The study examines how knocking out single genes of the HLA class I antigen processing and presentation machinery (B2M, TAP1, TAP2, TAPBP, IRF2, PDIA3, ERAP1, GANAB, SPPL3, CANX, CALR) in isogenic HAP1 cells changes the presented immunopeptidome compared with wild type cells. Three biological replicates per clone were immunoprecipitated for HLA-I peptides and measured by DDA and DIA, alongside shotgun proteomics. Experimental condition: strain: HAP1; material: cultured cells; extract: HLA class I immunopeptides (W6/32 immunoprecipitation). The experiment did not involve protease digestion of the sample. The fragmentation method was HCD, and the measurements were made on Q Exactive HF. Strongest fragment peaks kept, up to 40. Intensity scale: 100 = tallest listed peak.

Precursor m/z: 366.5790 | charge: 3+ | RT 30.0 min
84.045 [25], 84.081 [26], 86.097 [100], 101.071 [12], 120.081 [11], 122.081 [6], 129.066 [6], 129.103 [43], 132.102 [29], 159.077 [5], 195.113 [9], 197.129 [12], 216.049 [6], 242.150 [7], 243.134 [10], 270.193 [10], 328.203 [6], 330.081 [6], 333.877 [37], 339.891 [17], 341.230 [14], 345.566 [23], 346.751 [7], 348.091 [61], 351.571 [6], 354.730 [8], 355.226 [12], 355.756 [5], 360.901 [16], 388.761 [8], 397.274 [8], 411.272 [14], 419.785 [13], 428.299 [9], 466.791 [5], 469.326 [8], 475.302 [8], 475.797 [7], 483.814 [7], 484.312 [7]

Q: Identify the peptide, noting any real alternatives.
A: RLAKKLQQL - almost certain

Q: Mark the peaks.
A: immonium Q-NH3 at 84.045 | immonium K-NH3 at 84.081 | immonium L/I at 86.097 | immonium Q at 101.071 | y_1 at 132.102 | y_2-H2O at 242.150 | y_2-NH3 at 243.134 | b_2 at 270.193 | b_3 at 341.230 | b_6-H2O++ at 346.751 | b_6++ at 355.756 | prec-NH3+++ at 360.901 | b_7-NH3++ at 411.272 | b_7++ at 419.785 | b_4 at 469.326 | b_8-NH3++ at 475.302 | b_8++ at 483.814 | b_8++ isotope at 484.312

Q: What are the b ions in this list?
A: b2, b3, b4, b6, b7 and b8.

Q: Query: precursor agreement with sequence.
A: The calculated m/z equals 366.5766; accordingly, the error equals +6.5 ppm.

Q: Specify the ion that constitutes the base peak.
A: The peak at m/z 86.097 comes from immonium L/I, that is, the immonium ion of leucine or isoleucine.